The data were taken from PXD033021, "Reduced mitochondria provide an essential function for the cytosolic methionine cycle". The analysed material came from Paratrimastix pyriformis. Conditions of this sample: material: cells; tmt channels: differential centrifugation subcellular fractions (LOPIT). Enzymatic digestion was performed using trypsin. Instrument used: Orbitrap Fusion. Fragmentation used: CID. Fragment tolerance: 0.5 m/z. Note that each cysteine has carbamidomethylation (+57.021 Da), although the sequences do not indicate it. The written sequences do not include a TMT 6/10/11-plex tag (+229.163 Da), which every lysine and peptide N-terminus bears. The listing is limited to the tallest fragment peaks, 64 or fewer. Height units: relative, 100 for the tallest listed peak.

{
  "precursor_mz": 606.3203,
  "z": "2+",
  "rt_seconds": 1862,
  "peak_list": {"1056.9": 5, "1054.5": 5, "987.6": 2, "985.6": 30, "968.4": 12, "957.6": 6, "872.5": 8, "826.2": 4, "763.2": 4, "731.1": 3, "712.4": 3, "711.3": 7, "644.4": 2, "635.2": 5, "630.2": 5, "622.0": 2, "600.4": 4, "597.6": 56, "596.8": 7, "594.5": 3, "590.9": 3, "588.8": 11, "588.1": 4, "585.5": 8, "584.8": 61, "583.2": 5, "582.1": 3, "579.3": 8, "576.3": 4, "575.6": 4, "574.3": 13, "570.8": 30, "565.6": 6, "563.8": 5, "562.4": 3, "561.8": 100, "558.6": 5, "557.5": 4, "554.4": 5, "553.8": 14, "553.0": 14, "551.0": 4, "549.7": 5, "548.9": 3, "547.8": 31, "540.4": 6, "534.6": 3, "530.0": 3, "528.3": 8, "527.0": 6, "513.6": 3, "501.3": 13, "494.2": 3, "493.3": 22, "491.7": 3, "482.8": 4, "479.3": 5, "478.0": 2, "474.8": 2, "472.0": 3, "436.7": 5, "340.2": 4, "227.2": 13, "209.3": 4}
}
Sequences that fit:
1. RDENQLHA: 99%
Bonds covered: 5 of 7
Measured neutral mass: 1210.626 Da
Interpreted peaks: 227.2 (y2), 340.2 (y3), 493.3 (b6(2+)), 501.3 (b2), 553.0 (b7-H2O(2+)), 561.8 (b7(2+)), 597.6 (precursor-H2O(2+)), 630.2 (b3), 711.3 (y6), 712.4 (y6+i), 872.5 (b5), 968.4 (b6-NH3), 985.6 (b6)